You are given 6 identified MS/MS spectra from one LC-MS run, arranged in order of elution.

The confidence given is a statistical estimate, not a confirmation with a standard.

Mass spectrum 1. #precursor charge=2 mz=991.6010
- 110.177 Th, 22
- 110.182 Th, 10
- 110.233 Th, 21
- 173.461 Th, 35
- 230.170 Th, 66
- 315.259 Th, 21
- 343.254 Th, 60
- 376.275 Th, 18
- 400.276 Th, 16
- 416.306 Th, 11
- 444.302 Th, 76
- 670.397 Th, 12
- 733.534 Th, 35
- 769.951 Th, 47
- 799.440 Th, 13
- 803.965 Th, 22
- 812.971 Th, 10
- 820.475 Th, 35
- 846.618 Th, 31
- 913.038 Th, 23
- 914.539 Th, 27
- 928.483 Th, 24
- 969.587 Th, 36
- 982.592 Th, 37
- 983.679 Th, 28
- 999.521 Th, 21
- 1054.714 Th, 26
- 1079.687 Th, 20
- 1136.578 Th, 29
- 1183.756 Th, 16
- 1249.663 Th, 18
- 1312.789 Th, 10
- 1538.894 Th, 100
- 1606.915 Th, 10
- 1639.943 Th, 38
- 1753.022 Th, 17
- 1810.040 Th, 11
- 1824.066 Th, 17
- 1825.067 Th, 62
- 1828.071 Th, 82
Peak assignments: y1 +K(tmt) = 376.275; y2 +K(tmt) = 733.534; y3 +L = 846.618; y4 +H = 983.679; y5 +A = 1054.714; y6 +E = 1183.756; y7 +E = 1312.789; y9 +PE = 1538.894; y9(2+) = 769.951; y10 +T = 1639.943; y10(2+) = 820.475; b1 +(tmt)-L = 343.254; b2 +T = 444.302; b4 +PE = 670.397; b5 +E = 799.440; b6 +E = 928.483; b7 +A = 999.521; b8 +H = 1136.578; b9 +L = 1249.663; b10 +K(tmt) = 1606.915; b10(2+) = 803.965; a1 = 315.259; a2 = 416.306; precursor-H2O(2+) = 982.592; cleaved tag = 230.170
Matches:
1) (tmt)-LTPEEEAHLK(tmt)K(tmt) | 99%

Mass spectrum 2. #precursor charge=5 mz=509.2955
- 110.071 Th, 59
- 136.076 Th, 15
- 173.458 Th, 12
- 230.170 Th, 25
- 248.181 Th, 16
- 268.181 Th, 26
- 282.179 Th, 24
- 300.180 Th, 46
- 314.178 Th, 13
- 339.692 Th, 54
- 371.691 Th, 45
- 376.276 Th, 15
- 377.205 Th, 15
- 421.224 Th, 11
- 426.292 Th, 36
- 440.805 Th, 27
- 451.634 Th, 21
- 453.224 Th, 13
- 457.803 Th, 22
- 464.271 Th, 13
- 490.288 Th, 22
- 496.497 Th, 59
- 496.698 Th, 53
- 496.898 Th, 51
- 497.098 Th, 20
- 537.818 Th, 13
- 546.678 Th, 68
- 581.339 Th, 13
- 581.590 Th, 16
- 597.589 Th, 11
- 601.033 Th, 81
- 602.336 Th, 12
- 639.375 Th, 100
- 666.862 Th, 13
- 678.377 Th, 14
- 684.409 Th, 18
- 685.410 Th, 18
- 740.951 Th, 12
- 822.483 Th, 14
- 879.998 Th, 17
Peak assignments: y1 +K(tmt) = 376.276; y3(2+) +FK(tmt) = 440.805; y5(3+) +K(tmt)D = 451.634; y8(3+) +IGD = 546.678; y9(3+) +Y = 601.033; y10(3+) +D = 639.375; b1 +(tmt)-M(ox) = 377.205; b2 +L = 490.288; b3(2+) +H = 314.178; b4(2+) +D = 371.691; b5(2+) +Y = 453.224; b2-CH4SO = 426.292; b4-CH4SO = 678.377; precursor-CH4SO(5+) = 496.497; imm H = 110.071; imm Y = 136.076; cleaved tag = 230.170; precursor-CH4SO(5+)+i = 496.698; precursor-CH4SO(5+)+2i = 496.898; precursor-CH4SO(5+)+3i = 497.098
Matches:
1) (tmt)-M(ox)LHDYIGDK(tmt)DFK(tmt)K(tmt) | 99%

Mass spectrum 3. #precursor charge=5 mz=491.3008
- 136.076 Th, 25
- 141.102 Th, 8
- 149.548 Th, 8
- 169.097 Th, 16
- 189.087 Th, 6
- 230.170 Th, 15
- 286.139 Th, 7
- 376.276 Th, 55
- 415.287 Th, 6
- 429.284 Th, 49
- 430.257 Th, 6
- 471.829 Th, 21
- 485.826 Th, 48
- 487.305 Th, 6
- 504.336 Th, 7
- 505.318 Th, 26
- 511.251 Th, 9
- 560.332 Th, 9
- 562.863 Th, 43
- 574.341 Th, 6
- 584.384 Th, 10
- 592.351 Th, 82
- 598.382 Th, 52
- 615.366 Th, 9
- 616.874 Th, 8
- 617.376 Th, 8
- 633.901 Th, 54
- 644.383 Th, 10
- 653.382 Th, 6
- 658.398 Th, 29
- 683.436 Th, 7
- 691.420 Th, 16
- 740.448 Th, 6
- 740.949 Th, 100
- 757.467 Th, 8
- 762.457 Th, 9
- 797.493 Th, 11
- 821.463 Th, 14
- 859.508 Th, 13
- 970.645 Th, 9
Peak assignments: y1 +K(tmt) = 376.276; y2 +E = 505.318; y3 +S = 592.351; y4 +V = 691.420; y5 +A = 762.457; y6 +P = 859.508; y6(2+) = 430.257; b4(2+) = 429.284; b5 +L = 970.645; b5(2+) = 485.826; b7(2+) +PG = 562.863; b8(2+) +A = 598.382; b9(2+) +A = 633.901; b10(2+) +V = 683.436; b11(2+) +D = 740.949; b12(2+) +L = 797.493; y2-H2O = 487.305; y3-H2O = 574.341; internal-PA-CO = 141.102; internal-PA = 169.097; internal-AVD = 286.139; internal-PGAAVD = 511.251; cleaved tag = 230.170
Matches:
1) (tmt)-K(tmt)GVNLPGAAVDLPAVSEK(tmt) | 99%

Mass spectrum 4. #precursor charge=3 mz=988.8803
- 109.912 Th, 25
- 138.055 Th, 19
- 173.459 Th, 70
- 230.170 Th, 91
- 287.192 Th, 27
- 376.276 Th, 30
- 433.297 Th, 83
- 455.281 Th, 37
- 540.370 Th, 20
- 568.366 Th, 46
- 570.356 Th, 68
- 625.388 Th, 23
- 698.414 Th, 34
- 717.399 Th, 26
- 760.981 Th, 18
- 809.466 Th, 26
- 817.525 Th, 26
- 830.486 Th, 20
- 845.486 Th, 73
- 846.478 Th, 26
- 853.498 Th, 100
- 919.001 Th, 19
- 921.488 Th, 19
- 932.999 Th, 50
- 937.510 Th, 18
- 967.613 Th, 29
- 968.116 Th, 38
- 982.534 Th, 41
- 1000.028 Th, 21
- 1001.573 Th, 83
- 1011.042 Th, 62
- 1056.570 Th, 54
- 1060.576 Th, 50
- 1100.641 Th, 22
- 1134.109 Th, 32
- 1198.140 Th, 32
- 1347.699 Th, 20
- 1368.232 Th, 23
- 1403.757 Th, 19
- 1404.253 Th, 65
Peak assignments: y1 +K(tmt) = 376.276; y2 +G = 433.297; y3 +H = 570.356; y4 +Q = 698.414; y5 +F = 845.486; y7 +GV = 1001.573; y8 +V = 1100.641; y10 +SC(cam) = 1347.699; b8 = 967.613; b14(2+) = 809.466; b16(2+) +SC(cam) = 932.999; b17(2+) +V = 982.534; b18(2+) +G = 1011.042; b19(2+) +V = 1060.576; b20(2+) +F = 1134.109; b21(2+) +Q = 1198.140; cleaved tag = 230.170
Matches:
1) (ac)-AK(tmt)AAAIGIDLGTTYSC(cam)VGVFQHGK(tmt) | 90%

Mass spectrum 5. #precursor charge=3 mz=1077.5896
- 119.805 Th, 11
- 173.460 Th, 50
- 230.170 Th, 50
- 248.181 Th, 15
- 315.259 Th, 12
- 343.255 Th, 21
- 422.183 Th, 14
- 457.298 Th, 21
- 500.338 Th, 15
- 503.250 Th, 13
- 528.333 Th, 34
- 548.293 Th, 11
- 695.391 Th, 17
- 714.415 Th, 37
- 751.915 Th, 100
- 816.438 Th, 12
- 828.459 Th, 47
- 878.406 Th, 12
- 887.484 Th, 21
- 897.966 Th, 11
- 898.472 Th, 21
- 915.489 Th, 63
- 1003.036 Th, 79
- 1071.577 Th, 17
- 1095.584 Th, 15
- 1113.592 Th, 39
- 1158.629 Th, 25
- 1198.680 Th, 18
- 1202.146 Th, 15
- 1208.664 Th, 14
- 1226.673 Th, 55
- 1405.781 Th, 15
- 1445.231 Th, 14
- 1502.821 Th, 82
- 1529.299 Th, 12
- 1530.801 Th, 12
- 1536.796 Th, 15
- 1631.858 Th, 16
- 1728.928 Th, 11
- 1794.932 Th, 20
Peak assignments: y3 +SC(cam)R = 422.183; y7 = 878.406; y10 +GLK(tmt) = 1405.781; y11 +P = 1502.821; y11(2+) = 751.915; y12 +E = 1631.858; y12(2+) = 816.438; y13 +Y = 1794.932; y13(2+) = 897.966; y15(2+) +PI = 1003.036; y18(2+) +PTL = 1158.629; y19(2+) +S = 1202.146; b1 +(tmt)-I = 343.255; b2 +N = 457.298; b3 +A = 528.333; b4 +W = 714.415; b5 +N = 828.459; b6 +S = 915.489; b8 +PT = 1113.592; b9 +L = 1226.673; b13 = 1728.928; b6-NH3 = 898.472; b8-H2O = 1095.584; b9-H2O = 1208.664; a1 = 315.259; a3 = 500.338; a9 = 1198.680; precursor-H2O(3+) = 1071.577; internal-PIYE = 503.250; cleaved tag = 230.170
Matches:
1) (tmt)-INAWNSPTLPIYEPGLK(tmt)EVVESC(cam)R | 90%

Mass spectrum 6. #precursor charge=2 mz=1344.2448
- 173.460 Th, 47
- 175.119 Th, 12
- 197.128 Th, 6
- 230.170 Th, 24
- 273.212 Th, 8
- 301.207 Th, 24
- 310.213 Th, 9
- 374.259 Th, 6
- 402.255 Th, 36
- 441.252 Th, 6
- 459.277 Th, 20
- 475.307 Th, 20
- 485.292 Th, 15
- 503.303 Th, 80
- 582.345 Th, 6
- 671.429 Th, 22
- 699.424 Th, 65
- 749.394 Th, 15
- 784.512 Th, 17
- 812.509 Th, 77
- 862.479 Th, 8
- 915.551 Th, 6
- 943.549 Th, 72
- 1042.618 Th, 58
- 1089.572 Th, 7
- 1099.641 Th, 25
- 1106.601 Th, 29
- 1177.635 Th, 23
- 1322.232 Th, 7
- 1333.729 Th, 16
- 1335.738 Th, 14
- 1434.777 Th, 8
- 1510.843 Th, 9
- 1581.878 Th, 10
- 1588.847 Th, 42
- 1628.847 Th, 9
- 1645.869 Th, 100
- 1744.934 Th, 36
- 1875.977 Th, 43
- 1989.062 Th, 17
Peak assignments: y1 +R = 175.119; y6 = 749.394; y7 +I = 862.479; y9 +PF = 1106.601; y10 +A = 1177.635; y12 +GV = 1333.729; y13 +T = 1434.777; y15 +PG = 1588.847; y16 +G = 1645.869; y17 +V = 1744.934; y18 +M = 1875.977; y19 +I = 1989.062; b1 +(tmt)-A = 301.207; b2 +T = 402.255; b3 +T = 503.303; b5 +PV = 699.424; b6 +I = 812.509; b7 +M = 943.549; b8 +V = 1042.618; b9 +G = 1099.641; b14 = 1510.843; b15 +A = 1581.878; y9-NH3 = 1089.572; y16-NH3 = 1628.847; b3-H2O = 485.292; b4-H2O = 582.345; a1 = 273.212; a2 = 374.259; a3 = 475.307; a5 = 671.429; a6 = 784.512; a7 = 915.551; precursor-NH3(2+) = 1335.738; internal-PV = 197.128; internal-PVI = 310.213; internal-PVIM = 441.252; cleaved tag = 230.170
Matches:
1) (tmt)-ATTPVIMVGPGTGVAPFIGFIQER | 99%

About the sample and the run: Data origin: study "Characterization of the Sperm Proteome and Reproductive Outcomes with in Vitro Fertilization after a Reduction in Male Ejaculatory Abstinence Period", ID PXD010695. The biological source of the sample is Homo sapiens. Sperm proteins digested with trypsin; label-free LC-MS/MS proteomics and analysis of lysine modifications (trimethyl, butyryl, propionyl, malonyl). Recorded for this sample: material: sperm from semen; clinical group: normal. The digesting enzyme was trypsin. For these measurements the instrument was Orbitrap Fusion and fragmentation was done by HCD.